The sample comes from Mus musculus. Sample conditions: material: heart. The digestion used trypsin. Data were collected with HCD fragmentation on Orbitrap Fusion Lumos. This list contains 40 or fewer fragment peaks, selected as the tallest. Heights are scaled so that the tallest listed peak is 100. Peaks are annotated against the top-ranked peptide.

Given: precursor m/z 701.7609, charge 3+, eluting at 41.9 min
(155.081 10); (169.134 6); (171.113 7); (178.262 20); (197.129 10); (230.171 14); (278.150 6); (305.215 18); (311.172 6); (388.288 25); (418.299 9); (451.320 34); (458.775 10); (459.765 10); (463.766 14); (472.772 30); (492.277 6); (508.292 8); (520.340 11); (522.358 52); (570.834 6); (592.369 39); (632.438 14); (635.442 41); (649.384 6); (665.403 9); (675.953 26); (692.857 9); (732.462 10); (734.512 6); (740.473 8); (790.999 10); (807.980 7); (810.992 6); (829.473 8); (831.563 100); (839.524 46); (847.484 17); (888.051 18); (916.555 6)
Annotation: {"451.320": "y(1)", "522.358": "y(2)", "635.442": "y(3)", "734.512": "y(4)", "831.563": "y(5)", "632.438": "y(6) 2+", "675.953": "y(7) 2+", "740.473": "y(8) 2+", "790.999": "y(9) 2+", "839.524": "y(10) 2+", "888.051": "y(11) 2+", "916.555": "y(12) 2+", "171.113": "b(2)", "311.172": "b(4)-H2O", "155.081": "GP internal", "169.134": "PV-CO internal", "197.129": "PV internal", "520.340": "SK(+304.21) internal", "649.384": "ESK(+304.21) internal", "847.484": "PTESK(+304.21) internal", "305.215": "cleaved tag"}
ID: IGTGPPTESK(+304.21)PVIAK(+304.21) (confidence 0.99)
Modified residues: a TMTpro tag on K10 and a TMTpro tag on K15
Molecular formula: C83[13C]14H165N19[15N]4O27
Theoretical neutral mass: 2102.2596 Da
Error: +0.6 ppm
Explained intensity: 65%
Bond coverage: 13 of 14
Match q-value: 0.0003
Source protein: Titin (Ttn, A2ASS6)
Residues: 20165-20179
Neutral mass: 2102.261 Da
Order not shown by the fragments: I1-G2